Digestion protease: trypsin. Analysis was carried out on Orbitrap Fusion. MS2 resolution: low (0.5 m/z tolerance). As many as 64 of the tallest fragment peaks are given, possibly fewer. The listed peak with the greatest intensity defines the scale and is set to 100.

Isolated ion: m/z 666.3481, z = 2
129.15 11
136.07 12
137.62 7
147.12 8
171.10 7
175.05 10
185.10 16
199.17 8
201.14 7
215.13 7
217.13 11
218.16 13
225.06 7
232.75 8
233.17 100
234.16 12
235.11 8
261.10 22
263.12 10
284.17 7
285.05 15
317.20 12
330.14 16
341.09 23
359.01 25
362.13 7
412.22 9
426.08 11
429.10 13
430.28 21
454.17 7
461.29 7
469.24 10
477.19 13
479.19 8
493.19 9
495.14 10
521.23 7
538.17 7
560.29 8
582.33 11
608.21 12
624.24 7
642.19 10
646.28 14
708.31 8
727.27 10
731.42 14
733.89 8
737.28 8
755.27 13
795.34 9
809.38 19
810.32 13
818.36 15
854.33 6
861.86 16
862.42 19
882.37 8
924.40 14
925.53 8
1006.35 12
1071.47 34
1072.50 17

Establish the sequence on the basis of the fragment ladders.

The 2+ precursor ion, m/z 666.3481, has neutral mass 1330.682 Da.

Starting from water plus a proton (19.018), the y series reads from the C-terminus:
y1 147.12: +128.10 = K/Q
y2 218.16: +71.04 = A
y3 317.20: +99.04 = V
y4 430.28: +113.08 = L/I
y6 646.28: +216.00 = perhaps D + T, or E + S (order unknown)
y7 809.38: +163.10 = Y
y8 924.40: +115.02 = D
y9 1071.47: +147.07 = F
How far from the last y ion to MH+? 260.22 = perhaps E + M, or F + L/I, or L/I + M(+15.99), or P + Y (order unknown)

What the steps support is [260.22 Da]FDY[216.00 Da]LVA(K/Q); they leave the rest open. I and L are not distinguished.

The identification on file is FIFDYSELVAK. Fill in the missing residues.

- FI: calculated 260.152, observed 260.22
- SE: calculated 216.075, observed 216.00
Whole peptide: calculated 1330.681 Da, measured 1330.682.

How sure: confident
Fragment matches: {"a2+": 233.17, "y9+": 1071.47, "b2+": 261.10, "y4+": 430.28, "y7+": 809.38, "y9+ iso1": 1072.50, "y6+": 646.28, "y8+": 924.40, "y2+": 218.16, "b6-H2O+": 755.27, "y7+ iso1": 810.32, "immonium Y": 136.07, "y3+": 317.20, "a4+": 495.14, "y4-H2O+": 412.22, "y1+": 147.12, "y8+ iso1": 925.53, "y2-NH3+": 201.14}